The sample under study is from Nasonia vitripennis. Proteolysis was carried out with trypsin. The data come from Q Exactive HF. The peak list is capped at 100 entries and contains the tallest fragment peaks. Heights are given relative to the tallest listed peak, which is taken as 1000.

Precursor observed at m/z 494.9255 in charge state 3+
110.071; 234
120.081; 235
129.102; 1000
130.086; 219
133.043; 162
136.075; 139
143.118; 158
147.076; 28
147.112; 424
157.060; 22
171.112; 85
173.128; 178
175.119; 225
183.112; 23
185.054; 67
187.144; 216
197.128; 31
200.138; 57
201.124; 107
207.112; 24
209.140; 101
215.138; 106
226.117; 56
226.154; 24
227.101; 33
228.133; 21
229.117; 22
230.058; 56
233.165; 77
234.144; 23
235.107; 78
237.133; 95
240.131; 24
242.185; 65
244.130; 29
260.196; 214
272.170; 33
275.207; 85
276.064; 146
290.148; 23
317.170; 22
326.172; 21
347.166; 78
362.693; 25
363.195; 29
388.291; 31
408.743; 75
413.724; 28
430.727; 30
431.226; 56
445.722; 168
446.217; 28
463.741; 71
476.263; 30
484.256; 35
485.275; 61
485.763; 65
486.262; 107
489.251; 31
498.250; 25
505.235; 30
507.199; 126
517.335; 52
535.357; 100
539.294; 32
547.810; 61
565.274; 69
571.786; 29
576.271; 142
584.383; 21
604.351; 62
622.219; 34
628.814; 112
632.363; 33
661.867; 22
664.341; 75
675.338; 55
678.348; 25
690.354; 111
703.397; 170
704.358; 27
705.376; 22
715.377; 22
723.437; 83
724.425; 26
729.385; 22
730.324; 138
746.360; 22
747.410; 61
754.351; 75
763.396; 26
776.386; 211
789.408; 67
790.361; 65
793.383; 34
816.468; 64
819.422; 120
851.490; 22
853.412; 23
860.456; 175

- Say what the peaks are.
  129.102 (y1-H2O), 147.112 (y1), 120.081 (F immonium), 130.086 (y1-NH3), 133.043 (a1), 276.064 (b2), 535.357 (y4), 275.207 (y2), 723.437 (y6), 604.351 (y10²⁺), 547.810 (y9²⁺), 539.294 (y9-NH3²⁺), 388.291 (y3), 489.251 (p-NH3³⁺), 661.867 (y11²⁺), 851.490 (y7)

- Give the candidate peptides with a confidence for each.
  C[+57.0215]DIDKQSTFIKK
Confidence: very high
Not ruled out: -